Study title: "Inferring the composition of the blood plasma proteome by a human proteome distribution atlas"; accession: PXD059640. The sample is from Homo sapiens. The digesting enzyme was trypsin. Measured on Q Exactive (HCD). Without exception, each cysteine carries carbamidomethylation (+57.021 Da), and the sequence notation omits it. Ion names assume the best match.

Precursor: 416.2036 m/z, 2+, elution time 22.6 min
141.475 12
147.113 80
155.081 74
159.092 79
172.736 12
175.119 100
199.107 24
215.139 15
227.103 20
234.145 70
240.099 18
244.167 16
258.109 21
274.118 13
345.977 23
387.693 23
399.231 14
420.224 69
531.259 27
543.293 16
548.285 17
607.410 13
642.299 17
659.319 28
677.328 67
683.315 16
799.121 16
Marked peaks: 147.113: y1, 155.081: b2, 159.092: imm(W), 199.107: int. PE-CO, 227.103: int. PE, 234.145: y2, 240.099: int. EQ-H2O, 258.109: int. EQ, 274.118: int. WS, 387.693: y6²⁺, 420.224: y3, 531.259: y4-NH3, 548.285: y4, 659.319: y5-H2O, 677.328: y5
Candidate sequences:
* GPEQWSK [99%]
Chemical formula: C37H54N10O12
Calculated mass: 830.3923 Da
Bond coverage: 6 of 6
From protein: Carbonic anhydrase 1 (CA1, P00915)
Protein positions: 13-19
Protein's organism: Homo sapiens
Precursor neutral mass: 830.393 Da
Termini: one end was not made by the enzyme